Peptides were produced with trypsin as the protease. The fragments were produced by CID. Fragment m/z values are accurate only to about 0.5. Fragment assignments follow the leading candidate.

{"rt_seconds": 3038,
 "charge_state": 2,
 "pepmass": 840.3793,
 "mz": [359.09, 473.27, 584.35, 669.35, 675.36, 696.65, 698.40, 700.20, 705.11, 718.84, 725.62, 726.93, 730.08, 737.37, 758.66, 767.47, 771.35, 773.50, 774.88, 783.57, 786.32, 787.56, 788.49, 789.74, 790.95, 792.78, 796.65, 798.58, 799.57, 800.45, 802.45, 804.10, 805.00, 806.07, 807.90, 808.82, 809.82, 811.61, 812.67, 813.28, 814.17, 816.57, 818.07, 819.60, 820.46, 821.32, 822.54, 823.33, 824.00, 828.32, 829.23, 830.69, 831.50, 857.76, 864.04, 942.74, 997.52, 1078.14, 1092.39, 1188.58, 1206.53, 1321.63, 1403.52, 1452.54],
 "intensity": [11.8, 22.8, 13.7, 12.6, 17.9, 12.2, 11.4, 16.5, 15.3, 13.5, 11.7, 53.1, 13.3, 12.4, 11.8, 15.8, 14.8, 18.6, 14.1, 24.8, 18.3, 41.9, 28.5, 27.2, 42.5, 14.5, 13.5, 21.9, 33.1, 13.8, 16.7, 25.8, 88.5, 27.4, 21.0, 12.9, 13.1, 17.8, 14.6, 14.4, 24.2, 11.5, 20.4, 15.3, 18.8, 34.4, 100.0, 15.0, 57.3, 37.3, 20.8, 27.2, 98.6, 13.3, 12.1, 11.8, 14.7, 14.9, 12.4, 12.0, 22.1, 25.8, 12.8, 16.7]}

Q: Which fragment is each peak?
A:
675.36,y6
1092.39,y9
1206.53,y10
1452.54,y12
726.93,y12 2+
783.57,y13 2+
473.27,y4-NH3
1188.58,y10-H2O
1403.52,b12-NH3
359.09,b3 or y3
1321.63,y11 or b11
831.50,p-H2O 2+

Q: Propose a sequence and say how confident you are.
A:
1. NIMDNC(cam)QENAMVLK | confident, 99%

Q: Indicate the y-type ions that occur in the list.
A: y6, y9, y10, y12 and y13.